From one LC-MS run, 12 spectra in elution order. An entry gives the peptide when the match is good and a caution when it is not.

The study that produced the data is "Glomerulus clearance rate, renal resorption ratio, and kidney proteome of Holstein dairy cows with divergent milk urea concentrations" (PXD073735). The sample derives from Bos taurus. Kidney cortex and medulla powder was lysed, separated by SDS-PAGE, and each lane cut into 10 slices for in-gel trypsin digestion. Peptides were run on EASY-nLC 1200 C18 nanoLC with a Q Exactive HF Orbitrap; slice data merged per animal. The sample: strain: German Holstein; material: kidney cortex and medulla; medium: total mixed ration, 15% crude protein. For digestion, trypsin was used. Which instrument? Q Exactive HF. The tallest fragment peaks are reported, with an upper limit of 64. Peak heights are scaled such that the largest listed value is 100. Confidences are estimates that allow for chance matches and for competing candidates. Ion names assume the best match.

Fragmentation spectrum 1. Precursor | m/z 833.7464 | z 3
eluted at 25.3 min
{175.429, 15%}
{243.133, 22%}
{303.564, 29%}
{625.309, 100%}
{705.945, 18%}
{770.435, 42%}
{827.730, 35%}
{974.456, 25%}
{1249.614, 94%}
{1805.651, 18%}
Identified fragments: nothing assigned
Peptide: unassigned
Observed mass: 2498.217 Da

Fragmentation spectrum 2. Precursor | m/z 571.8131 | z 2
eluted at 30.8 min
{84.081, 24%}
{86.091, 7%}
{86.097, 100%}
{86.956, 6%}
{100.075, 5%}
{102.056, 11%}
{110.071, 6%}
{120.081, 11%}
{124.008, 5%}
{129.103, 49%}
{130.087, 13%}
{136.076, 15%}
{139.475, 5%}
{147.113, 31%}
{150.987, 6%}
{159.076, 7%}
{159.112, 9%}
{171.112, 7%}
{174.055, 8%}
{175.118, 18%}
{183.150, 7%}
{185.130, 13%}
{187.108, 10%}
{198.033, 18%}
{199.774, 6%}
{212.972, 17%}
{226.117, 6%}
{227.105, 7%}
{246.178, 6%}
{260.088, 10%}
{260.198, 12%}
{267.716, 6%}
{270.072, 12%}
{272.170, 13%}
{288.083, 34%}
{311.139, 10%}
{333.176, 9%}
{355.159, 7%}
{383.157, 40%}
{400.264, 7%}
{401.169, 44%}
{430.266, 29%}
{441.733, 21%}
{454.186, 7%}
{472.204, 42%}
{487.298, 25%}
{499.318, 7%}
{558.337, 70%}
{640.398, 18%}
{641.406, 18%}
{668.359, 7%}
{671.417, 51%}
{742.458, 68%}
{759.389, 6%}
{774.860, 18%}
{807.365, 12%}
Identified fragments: 175.118 y1+ +R, 272.170 y2+ +P, 400.264 y3+ +K, 487.298 y4+ +S, 558.337 y5+ +A, 671.417 y6+ +I, 742.458 y7+ +A, 288.083 b3+ +[+27.9949]-DGS, 401.169 b4+ +I, 472.204 b5+ +A, 270.072 b3-H2O+, 383.157 b4-H2O+, 454.186 b5-H2O+, 260.088 a3+, 159.076 int AS, 185.130 int IA, 84.081 imm K-NH3, 86.097 imm L/I
Peptide: [+27.9949]-DGSIAIASKPR, strong
Molecular formula: C48H83N15O17
Error: +2.2 ppm
Matched intensity: 56%
Bonds covered: 8 of 10
Protein: Succinyl-CoA:3-ketoacid-coenzyme A transferase (OXCT1, A0A3Q1LIX4)
Residues: 177-187
Observed mass: 1141.612 Da

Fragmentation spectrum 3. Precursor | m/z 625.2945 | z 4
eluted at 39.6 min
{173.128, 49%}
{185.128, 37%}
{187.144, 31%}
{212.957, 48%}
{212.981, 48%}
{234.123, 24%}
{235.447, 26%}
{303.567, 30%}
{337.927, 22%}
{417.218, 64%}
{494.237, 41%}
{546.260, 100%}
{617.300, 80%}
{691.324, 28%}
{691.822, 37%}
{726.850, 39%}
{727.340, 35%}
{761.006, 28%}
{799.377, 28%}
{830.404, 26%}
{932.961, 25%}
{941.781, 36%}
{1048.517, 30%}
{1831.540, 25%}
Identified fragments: 417.218 y3+ +NQR, 546.260 y4+ +E, 617.300 y5+ +A, 185.128 b2+ +AL, 691.324 b12++, 726.850 b13++ +A, 727.340 y6-H2O+, 691.822 b12++ M+1
Peptide: ALQDAAEHRELM[+15.9949]AWNQAENQR isolated at M+1, weak or ALQDAAEHRELM[+15.9949]AWN[+0.9840]QAENQR, very weak or ALQ[+0.9840]DAAEHRELM[+15.9949]AWNQAENQR, very weak
The extra dalton could be deamidation or an isotope peak.
Protein: Small ribosomal subunit protein mS26 (MRPS26, Q3SZ86)
Residues: 95-115
Observed mass: 2497.149 Da (M+1 peak)

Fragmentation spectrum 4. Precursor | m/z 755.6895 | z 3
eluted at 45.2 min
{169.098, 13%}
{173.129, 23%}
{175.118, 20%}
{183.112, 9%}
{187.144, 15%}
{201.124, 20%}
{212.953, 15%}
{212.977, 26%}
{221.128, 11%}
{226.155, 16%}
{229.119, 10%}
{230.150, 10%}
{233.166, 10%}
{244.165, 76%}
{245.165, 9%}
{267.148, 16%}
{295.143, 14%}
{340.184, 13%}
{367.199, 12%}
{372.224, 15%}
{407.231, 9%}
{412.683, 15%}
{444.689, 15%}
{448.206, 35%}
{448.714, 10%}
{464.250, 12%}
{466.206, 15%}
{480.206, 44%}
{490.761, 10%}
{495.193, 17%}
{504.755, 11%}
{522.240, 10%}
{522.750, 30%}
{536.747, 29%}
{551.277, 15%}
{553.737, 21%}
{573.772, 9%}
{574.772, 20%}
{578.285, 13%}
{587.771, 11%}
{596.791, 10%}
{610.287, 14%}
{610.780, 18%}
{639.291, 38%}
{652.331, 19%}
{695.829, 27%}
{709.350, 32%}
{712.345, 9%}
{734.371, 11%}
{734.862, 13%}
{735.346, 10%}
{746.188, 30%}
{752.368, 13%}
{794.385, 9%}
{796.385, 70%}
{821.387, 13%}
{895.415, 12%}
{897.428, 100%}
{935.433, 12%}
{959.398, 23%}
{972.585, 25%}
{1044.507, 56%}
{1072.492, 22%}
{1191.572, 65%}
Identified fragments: 244.165 y2+ +PK, 407.231 y3+ +Y, 464.250 y4+ +G, 551.277 y5+ +S, 652.331 y6+ +T, 709.350 y7+ +G, 796.385 y8+ +S, 897.428 y9+ +T, 1044.507 y10+ +F, 522.750 y10++, 1191.572 y11+ +F, 230.150 b2+ +TK, 610.287 b5+ +HNE, 444.689 b7++ +MM[+15.9949], 959.398 b8+ +A, 480.206 b8++, 1072.492 b9+ +I, 536.747 b9++, 226.155 y2-H2O+, 587.771 y11-NH3++, 267.148 int FF-CO, 295.143 int FF
Peptide: TKHNEMM[+15.9949]AIFFTSGTSGYPK isolated at M+2, weak or TKHNEM[+15.9949]MAIFFTSGTSGYPK isolated at M+2, weak
These differ only in where the modification sits.
Protein: medium-chain acyl-CoA ligase (ACSM3, F1MES1)
Residues: 224-243
Observed mass: 2264.047 Da (M+2 peak)

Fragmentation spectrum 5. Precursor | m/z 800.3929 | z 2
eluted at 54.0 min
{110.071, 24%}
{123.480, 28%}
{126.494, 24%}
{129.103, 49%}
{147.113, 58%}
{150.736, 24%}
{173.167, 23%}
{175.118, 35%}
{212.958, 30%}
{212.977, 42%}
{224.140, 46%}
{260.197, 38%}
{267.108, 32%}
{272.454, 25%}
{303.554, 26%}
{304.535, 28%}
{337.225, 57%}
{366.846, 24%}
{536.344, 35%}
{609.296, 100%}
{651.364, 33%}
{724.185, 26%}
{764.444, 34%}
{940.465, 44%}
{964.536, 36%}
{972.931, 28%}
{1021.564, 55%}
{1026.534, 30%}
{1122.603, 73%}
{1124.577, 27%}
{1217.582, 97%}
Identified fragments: 147.113 y1+ +K, 260.197 y2+ +I, 536.344 y4+ +YL, 651.364 y5+ +D, 764.444 y6+ +I, 964.536 y8+ +EA, 1021.564 y9+ +G, 1122.603 y10+ +T, 129.103 y1-H2O+
Peptide: GGNTM[+15.9949]TGEAIDYLIK isolated at M+1, very strong
Molecular formula: C68H111N17O25S
Matched intensity: 33%
Bonds covered: 8 of 14
Protein: Collagen alpha-1(XII) chain (COL12A1, F1N401)
Residues: 214-228
Observed mass: 1598.771 Da (M+1 peak)

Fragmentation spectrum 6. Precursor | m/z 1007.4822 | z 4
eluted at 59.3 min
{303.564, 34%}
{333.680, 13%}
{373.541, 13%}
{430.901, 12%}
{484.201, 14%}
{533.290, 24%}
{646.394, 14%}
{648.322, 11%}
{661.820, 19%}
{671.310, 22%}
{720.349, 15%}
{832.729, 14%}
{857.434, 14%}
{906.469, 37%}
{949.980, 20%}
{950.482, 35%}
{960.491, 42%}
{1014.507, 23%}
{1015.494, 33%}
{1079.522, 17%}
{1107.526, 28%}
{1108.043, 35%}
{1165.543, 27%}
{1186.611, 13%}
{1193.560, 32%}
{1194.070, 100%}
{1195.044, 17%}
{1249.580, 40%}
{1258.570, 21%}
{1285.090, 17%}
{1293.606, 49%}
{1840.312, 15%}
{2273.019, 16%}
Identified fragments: 533.290 y4+, 960.491 y8+, 906.469 y16++, 949.980 y17++ +S, 1014.507 y18++ +E, 1107.526 y20++ +GE, 1193.560 y22++ +GD, 1293.606 y24++ +AQ[+0.9840], 484.201 b5+, 720.349 b14++, 1249.580 y23-NH3++, 1285.090 y24-NH3++, 1079.522 b11-H2O+, 661.820 b13-H2O++, 950.482 y17++ M+1, 1194.070 y22++ M+1
Peptide: VDGPDVALKDSDQVAQ[+0.9840]GDGEESPAAEEQLLGEQIKEEK isolated at M+2, weak or VDGPDVALKDSDQVAQGDGEESPAAEEQLLGEQIKEEK isolated at M+3, very weak
The extra dalton could be deamidation or an isotope peak.
Observed mass: 4025.900 Da (M+2 peak)

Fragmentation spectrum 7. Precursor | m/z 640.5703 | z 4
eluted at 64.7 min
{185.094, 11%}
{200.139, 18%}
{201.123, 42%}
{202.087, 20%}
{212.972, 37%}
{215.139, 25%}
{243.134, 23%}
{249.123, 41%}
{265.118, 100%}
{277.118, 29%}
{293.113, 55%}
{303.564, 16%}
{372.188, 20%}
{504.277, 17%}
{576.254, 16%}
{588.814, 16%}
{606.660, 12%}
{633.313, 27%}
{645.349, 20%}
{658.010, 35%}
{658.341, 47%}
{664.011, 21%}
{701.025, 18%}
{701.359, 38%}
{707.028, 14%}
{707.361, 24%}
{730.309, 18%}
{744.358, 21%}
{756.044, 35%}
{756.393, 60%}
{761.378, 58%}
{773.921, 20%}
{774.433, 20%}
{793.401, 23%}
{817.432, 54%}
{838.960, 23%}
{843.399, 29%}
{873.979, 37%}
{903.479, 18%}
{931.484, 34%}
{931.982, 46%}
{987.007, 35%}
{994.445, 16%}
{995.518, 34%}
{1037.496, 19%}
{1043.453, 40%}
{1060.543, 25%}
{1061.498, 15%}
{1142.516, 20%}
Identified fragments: 588.814 y9++, 645.349 y10++ +L, 773.921 y12++ +EK, 817.432 y13++ +S, 873.979 y14++ +L, 931.484 y15++ +D, 995.518 y16++ +Q, 664.011 y16+++, 707.028 y17+++ +E, 756.044 y18+++ +F, 293.113 b2+ +YE, 987.007 y16-NH3++, 265.118 a2+, 707.361 y17+++ M+1, 931.982 y15++ M+1
Peptide: YEFEQDLSEKLAEQELQFRR isolated at M+1, strong
Molecular formula: C113H172N30O38
Matched intensity: 38%
Bonds covered: 9 of 19
Protein: MICOS complex subunit MIC60 (IMMT, F1MXX0)
Residues: 491-510
Observed mass: 2558.252 Da (M+1 peak)

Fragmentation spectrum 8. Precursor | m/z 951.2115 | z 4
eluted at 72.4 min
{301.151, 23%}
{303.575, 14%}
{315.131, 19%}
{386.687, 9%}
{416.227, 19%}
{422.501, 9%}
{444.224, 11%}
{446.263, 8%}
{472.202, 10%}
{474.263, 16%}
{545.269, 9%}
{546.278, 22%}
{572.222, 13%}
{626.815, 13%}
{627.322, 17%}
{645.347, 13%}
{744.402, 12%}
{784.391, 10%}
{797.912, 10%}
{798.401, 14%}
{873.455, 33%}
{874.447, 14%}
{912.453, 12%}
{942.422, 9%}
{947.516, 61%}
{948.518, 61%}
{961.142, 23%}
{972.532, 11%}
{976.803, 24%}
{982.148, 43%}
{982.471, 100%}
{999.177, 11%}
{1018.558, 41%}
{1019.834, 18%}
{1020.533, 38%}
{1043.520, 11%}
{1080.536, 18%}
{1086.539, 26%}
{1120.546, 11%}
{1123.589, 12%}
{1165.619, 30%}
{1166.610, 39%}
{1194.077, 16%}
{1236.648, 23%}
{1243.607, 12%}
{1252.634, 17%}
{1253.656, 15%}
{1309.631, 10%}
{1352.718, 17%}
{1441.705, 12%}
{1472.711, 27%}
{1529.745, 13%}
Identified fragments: 546.278 y4+, 645.347 y5+ +V, 744.402 y6+ +V, 873.455 y7+ +E, 972.532 y8+ +V, 1194.077 y20++, 1243.607 y21++ +V, 1472.711 y25++, 982.148 y25+++, 1019.834 y26+++ +L, 1043.520 y27+++ +A, 1086.539 y28+++ +Q[+0.9840], 444.224 b4+, 545.269 b5+ +T, 1529.745 b27++, 1441.705 y12-H2O+, 416.227 a4+
Peptide: ISGWTQ[+0.9840]ALPDM[+15.9949]VVSHLFGKEEMQNNVEVVHAYR, weak or ISGWTQALPDM[+15.9949]VVSHLFGKEEMQNNVEVVHAYR isolated at M+1, very weak
The extra dalton could be deamidation or an isotope peak.
Observed mass: 3800.817 Da

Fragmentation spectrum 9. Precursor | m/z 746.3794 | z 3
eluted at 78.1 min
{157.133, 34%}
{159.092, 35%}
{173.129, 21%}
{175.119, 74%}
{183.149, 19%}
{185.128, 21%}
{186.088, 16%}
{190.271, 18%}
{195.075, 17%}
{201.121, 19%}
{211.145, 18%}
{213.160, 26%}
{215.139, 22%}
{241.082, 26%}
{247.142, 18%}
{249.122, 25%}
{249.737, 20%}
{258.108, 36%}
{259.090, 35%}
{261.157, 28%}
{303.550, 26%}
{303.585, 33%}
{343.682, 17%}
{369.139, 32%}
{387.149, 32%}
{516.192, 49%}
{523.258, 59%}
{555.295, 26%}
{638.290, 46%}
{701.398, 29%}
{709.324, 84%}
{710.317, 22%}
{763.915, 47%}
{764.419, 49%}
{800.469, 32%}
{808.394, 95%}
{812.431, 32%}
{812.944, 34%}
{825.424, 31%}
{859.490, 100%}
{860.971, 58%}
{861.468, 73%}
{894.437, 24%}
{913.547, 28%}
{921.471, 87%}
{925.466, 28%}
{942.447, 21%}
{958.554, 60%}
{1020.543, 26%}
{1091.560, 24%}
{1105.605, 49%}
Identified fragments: 175.119 y1+ +R, 523.258 y4+ +SFN, 638.290 y5+ +D, 709.324 y6+ +A, 808.394 y7+ +V, 921.471 y8+ +L, 1020.543 y9+ +V, 763.915 y14++, 812.431 y15++ +P, 860.971 y16++ +P, 258.108 b3+ +GAE, 387.149 b4+ +E, 516.192 b5+ +E, 369.139 b4-H2O+, 183.149 int PL-CO, 211.145 int PL, 213.160 int VL, 241.082 int EE-H2O, 259.090 int EE, 764.419 y14++ M+1, 861.468 y16++ M+1
Peptide: GAEEEPPPPLQAVLVADSFNR isolated at M+1, very strong
Molecular formula: C99H154N26O33
Matched intensity: 53%
Bonds covered: 12 of 20
Protein: Translation initiation factor eIF2B subunit epsilon (EIF2B5, E1BPB3)
Residues: 41-61
Observed mass: 2236.116 Da (M+1 peak)

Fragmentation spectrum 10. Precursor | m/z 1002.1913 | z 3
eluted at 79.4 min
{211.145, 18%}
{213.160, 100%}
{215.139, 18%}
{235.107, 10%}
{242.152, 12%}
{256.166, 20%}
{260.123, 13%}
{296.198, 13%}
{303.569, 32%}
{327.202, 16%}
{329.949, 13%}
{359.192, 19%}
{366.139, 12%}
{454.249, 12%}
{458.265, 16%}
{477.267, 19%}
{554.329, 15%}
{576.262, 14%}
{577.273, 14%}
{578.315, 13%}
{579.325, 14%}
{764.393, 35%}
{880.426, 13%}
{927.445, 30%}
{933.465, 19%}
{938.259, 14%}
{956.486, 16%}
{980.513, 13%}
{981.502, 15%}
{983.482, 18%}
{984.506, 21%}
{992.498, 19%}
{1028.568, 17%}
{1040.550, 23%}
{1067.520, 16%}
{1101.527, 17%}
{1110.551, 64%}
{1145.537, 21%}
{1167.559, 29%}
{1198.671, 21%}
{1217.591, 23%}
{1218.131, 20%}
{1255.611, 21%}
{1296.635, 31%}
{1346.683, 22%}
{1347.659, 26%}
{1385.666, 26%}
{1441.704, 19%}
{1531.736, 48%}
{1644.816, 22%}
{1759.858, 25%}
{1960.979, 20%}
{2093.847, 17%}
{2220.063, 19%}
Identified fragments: 477.267 y4+, 578.315 y5+ +T, 764.393 y6+ +W, 927.445 y7+ +Y, 1040.550 y8+ +L, 1255.611 y10+ +SQ, 1531.736 y12+ +FE, 1644.816 y13+ +I, 1759.858 y14+ +D, 880.426 y14++, 2220.063 y18+, 1110.551 y18++, 1167.559 y19++ +N, 1346.683 y23++, 213.160 b2+ +IV, 1101.527 y18-H2O++, 242.152 int QL, 260.123 int TSA, 359.192 int VTSA, 576.262 int PYSLD
Peptide: IVVTSAVNPYSLDIFESQLYWTSKDK isolated at M+1, moderate or IVVTSAVN[+0.9840]PYSLDIFESQLYWTSKDK, very weak
The extra dalton could be deamidation or an isotope peak.
Protein: Low-density lipoprotein receptor-related protein 2 (LRP2, F1N6H1)
Residues: 4263-4288
Observed mass: 3003.552 Da (M+1 peak)

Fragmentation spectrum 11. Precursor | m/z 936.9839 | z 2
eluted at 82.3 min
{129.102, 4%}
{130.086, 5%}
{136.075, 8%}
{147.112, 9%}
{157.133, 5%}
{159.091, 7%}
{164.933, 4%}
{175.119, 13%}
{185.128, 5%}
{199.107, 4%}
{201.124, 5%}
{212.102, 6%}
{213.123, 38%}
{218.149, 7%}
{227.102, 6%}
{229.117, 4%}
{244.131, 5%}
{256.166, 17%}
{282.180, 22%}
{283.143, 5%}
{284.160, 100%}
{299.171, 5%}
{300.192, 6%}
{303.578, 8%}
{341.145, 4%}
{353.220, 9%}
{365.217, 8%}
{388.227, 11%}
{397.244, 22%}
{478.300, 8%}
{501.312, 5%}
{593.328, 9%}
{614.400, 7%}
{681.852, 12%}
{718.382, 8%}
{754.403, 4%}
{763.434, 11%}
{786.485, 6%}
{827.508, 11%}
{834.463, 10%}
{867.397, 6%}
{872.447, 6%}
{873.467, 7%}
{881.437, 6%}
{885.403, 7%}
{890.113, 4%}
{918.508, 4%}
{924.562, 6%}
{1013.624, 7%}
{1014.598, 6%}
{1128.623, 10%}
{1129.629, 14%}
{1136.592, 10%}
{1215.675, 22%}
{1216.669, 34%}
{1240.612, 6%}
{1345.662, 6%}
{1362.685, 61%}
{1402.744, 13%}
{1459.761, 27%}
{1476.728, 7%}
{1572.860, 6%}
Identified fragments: 147.112 y1+ +K, 218.149 y2+ +A, 365.217 y3+ +F, 478.300 y4+ +I, 593.328 y5+ +D, 763.434 y7+ +GL, 834.463 y8+ +A, 1136.592 y11+ +SNT, 1362.685 y13+ +PE, 681.852 y13++, 1476.728 y14+ +N, 213.123 b2+ +[+27.9949]-LA, 284.160 b3+ +A, 397.244 b4+ +L, 129.102 y1-H2O+, 130.086 y1-NH3+, 201.124 y2-NH3+, 1345.662 y13-NH3+, 185.128 a2+, 256.166 a3+, 199.107 int PE-CO, 212.102 int NP, 227.102 int PE, 229.117 int LD, 299.171 int ALN, 341.145 int NPE
Peptide: [+27.9949]-LAALNPESNTAGLDIFAK, strong
Molecular formula: C83H133N21O28
Error: -5.1 ppm
Matched intensity: 53%
Bonds covered: 12 of 17
Protein: Chloride intracellular channel protein 1 (CLIC1, Q5E9B7)
Residues: 96-113
Observed mass: 1871.953 Da

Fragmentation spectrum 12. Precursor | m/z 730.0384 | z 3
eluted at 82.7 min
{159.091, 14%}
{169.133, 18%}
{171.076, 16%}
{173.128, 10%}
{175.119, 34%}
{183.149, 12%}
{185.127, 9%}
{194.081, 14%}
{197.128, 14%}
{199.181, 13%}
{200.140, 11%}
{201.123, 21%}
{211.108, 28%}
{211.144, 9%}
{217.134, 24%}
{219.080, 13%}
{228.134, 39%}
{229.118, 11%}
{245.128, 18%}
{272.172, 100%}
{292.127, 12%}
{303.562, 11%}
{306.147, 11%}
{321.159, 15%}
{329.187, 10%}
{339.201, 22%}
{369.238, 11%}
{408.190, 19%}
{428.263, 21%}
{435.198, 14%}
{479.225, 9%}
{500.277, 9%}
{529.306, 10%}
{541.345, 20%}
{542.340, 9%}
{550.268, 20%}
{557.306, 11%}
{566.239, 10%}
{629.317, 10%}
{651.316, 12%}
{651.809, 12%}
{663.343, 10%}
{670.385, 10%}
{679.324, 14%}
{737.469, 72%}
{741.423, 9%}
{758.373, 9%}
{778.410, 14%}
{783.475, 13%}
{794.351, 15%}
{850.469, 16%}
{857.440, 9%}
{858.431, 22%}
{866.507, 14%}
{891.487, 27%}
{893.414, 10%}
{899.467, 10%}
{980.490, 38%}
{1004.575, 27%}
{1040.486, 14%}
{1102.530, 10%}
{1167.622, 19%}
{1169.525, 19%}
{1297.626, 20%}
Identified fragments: 321.159 y2+ +C[+71.0371]K, 435.198 y3+ +N, 566.239 y4+ +M, 679.324 y5+ +L, 794.351 y6+ +D, 893.414 y7+ +V, 1040.486 y8+ +F, 1169.525 y9+ +E, 1297.626 y10+ +K, 858.431 y14++, 980.490 y16++ +PF, 228.134 b2+ +VQ, 211.108 b2-NH3+, 200.140 a2+, 408.190 int PFY, 479.225 int PFYA, 550.268 int PFYAA, 663.343 int PFYAAL
Peptide: VQPFYAALKEFVDLMNC[+71.0371]K isolated at M+1, very strong
Molecular formula: C101H155N23O27S2
Matched intensity: 29%
Bonds covered: 11 of 17
Protein: gamma-butyrobetaine dioxygenase (BBOX1, F1N4U6)
Residues: 307-324
Observed mass: 2187.093 Da (M+1 peak)